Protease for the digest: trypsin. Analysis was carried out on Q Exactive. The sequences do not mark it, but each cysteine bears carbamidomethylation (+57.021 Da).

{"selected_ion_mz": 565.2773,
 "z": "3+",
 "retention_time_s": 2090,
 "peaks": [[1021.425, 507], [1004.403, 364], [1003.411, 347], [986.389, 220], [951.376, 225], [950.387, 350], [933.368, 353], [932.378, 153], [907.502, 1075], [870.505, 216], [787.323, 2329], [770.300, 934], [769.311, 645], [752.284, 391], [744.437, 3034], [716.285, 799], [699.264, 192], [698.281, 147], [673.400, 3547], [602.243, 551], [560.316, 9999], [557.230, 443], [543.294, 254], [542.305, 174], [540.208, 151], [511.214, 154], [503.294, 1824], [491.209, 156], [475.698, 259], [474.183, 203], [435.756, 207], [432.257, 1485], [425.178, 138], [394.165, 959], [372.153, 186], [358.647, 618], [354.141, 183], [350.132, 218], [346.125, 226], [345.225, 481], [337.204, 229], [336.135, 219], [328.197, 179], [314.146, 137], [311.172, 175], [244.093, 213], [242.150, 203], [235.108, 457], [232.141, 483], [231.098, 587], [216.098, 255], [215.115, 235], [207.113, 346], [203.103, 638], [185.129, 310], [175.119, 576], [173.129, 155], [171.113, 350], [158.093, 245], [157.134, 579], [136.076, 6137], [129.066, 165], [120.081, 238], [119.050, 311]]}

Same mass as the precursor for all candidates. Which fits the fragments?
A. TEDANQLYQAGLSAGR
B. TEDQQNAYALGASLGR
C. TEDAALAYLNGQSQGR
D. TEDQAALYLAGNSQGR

Option: B; peptide: TEDQQNAYALGASLGR.

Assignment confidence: 99%
Interpreted peaks: 129.066 (internal GA); 136.076 (Y immonium); 157.134 (internal AL-28); 158.093 (y1-17); 171.113 (internal LG); 175.119 (y1); 185.129 (internal AL); 203.103 (a2); 207.113 (internal AY-28); 215.115 (y2-17); 216.098 (internal GAS); 231.098 (b2); 232.141 (y2); 235.108 (internal AY); 242.150 (internal ALG); 244.093 (internal DQ); 314.146 (internal QNA); 328.197 (y3-17); 337.204 (y7^2); 345.225 (y3); 346.125 (b3); 372.153 (internal DQQ); 432.257 (y4); 474.183 (b4); 503.294 (y5); 542.305 (y6-18); 543.294 (y6-17); 560.316 (y6); 602.243 (b5); 673.400 (y7); 698.281 (b6-18); 699.264 (b6-17); 716.285 (b6); 744.437 (y8); 769.311 (b7-18); 770.300 (b7-17); 787.323 (b7); 907.502 (y9); 932.378 (b8-18); 933.368 (b8-17); 950.387 (b8); 951.376 (b8 M+1); 1003.411 (b9-18); 1004.403 (b9-17); 1021.425 (b9)